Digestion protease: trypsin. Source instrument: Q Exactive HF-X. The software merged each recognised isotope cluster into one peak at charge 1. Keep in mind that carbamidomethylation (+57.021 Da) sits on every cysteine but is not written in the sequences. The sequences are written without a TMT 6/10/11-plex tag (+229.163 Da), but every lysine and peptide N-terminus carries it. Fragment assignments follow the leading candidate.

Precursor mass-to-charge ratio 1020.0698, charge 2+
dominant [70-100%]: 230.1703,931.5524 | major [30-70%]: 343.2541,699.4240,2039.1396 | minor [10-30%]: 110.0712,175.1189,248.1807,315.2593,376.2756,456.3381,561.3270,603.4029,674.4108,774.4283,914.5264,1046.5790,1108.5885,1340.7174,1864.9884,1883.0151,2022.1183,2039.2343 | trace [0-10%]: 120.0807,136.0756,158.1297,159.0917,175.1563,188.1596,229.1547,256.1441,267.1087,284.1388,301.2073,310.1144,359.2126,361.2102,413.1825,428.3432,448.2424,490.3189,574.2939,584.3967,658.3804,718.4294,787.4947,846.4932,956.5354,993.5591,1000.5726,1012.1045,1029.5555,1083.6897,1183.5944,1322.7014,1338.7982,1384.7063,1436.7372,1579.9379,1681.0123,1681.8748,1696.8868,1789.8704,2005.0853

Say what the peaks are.
376.2756 (y1 +K), 490.3189 (y2 +N), 603.4029 (y3 +L), 718.4294 (y4 +D), 931.5524 (y6 +GR), 1046.5790 (y7 +N[Deamidated]), 1340.7174 (y9 +FF), 1696.8868 (y12 +LQD), 343.2541 (b1 +L), 456.3381 (b2 +L), 584.3967 (b3 +Q), 699.4240 (b4 +D), 846.4932 (b5 +F), 993.5591 (b6 +F), 1108.5885 (b7 +N[Deamidated]), 1436.7372 (b10 +GRD), 914.5264 (y6-NH3), 1029.5555 (y7-NH3), 1322.7014 (y9-H2O), 315.2593 (a1), 428.3432 (a2), 2039.1396 (prec), 120.0807 (F immonium), 230.1703 (cleaved tag)

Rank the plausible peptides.
* LLQDFFN[Deamidated]GRDLNK (almost certain, 99%)

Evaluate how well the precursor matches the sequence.
theoretical_mz=1020.0699; error=-0.1 ppm.

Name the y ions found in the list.
y1, y2, y3, y4, y6, y7, y9 and y12.

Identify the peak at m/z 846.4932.
m/z 846.4932 corresponds to b5, i.e. the first 5 residues (LLQDF), charge 1+.